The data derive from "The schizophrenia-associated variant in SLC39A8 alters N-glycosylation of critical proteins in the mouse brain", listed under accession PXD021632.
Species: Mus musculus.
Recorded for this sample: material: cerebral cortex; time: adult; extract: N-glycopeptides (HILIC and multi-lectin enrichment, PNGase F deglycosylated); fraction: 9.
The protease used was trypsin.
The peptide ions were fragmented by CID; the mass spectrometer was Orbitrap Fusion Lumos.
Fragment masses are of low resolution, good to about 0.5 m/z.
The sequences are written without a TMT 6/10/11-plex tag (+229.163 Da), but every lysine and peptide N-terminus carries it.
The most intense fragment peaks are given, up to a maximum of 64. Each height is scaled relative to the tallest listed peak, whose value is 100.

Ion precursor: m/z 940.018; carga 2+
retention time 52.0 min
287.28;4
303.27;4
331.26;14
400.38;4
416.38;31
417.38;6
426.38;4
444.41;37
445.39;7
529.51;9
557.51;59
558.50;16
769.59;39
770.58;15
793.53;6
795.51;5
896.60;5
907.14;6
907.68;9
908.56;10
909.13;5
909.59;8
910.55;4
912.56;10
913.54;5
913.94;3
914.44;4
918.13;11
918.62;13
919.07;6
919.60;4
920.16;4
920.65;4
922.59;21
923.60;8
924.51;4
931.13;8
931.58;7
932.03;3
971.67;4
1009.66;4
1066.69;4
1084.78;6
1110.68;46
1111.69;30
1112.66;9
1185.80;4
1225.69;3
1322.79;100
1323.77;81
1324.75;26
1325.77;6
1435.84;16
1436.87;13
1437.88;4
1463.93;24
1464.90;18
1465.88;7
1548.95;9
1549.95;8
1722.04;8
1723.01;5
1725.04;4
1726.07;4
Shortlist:
1. TLLPN[Deamidated]TTLTYDIQR	high
Mods: deamidation on N5 | Theoretical neutral mass: 1878.0301 Da | Share of listed intensity explained: 72% | Bonds covered: 10 of 13 | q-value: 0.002 | Protein match: Glutamate receptor ionotropic, kainate 3 (Grik3, B1AS29) | Neutral mass: 1878.021 Da | Residues the ladder does not order: Y10-D11, I12-R14
Ions assigned: 331.26: b1, 416.38: y3 or a2, 426.38: b2-H2O, 444.41: b2, 445.39: b2 iso1, 529.51: a3, 557.51: b3, 558.50: b3 iso1, 769.59: b5, 770.58: b5 iso1, 795.51: y6, 908.56: y7, 931.13: p-H2O++, 971.67: b7, 1009.66: y8, 1066.69: b8-H2O, 1084.78: b8, 1110.68: y9, 1111.69: y9 iso1, 1185.80: b9, 1225.69: y10, 1322.79: y11, 1323.77: y11 iso1, 1435.84: y12, 1436.87: y12 iso1, 1463.93: b11, 1464.90: b11 iso1, 1548.95: y13, 1549.95: y13 iso1